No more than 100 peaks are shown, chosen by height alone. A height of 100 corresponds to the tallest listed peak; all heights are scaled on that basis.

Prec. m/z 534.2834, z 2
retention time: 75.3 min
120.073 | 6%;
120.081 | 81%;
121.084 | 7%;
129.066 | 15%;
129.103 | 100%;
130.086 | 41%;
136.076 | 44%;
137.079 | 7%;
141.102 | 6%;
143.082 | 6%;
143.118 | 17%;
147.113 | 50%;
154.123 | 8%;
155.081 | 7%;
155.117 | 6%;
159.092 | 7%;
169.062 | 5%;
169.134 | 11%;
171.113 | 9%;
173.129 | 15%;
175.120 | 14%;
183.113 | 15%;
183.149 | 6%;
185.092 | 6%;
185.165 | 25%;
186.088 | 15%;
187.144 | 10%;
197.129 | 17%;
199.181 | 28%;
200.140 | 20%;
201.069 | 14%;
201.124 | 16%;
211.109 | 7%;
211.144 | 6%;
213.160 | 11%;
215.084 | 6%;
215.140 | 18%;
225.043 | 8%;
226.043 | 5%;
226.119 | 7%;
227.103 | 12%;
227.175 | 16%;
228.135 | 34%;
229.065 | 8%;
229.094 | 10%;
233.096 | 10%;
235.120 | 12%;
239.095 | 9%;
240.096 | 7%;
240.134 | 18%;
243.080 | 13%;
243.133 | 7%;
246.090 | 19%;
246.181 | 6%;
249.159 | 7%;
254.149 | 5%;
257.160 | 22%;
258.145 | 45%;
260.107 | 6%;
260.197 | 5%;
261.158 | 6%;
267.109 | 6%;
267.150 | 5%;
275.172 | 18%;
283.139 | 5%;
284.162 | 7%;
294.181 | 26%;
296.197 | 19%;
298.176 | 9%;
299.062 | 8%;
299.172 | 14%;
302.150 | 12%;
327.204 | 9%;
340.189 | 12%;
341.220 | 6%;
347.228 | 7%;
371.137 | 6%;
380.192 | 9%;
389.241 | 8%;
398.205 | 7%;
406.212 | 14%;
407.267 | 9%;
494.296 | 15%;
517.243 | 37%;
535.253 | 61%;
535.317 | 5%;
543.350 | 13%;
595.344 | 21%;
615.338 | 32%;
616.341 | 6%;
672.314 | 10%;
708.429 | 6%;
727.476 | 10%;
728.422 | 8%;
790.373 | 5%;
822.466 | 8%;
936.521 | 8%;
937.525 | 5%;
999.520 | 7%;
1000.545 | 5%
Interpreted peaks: {"147.11": "y1 +K", "294.18": "y2 +F", "407.27": "y3 +I", "494.30": "y4 +S", "595.34": "y5 +T", "298.18": "y5(2+)", "708.43": "y6 +L", "822.47": "y7 +N", "936.52": "y8 +N", "246.09": "b2 +MN", "129.10": "y1-18", "130.09": "y1-17", "229.07": "b2-17", "120.08": "immonium F", "121.08": "immonium F 13C", "937.53": "y8 13C"}
Candidates: {"MNNLTSIFK": 0.99}
Modified residues: none; Theoretical neutral mass: 1066.5481 Da; Error: +3.9 ppm; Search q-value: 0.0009; Observed mass: 1066.552 Da; Residues the ladder does not order: none

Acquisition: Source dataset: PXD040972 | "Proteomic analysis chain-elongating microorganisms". Cell pellets lysed by bead beating in TEAB/NaDOC/B-PER, TCA precipitation, reduction, alkylation, trypsin digestion, HLB SPE; nanoLC C18 (EASY-nLC 1200) with Q Exactive Plus Orbitrap, DDA top 10, label-free quantification. The enzyme used for digestion was trypsin. Fragmentation mode: HCD.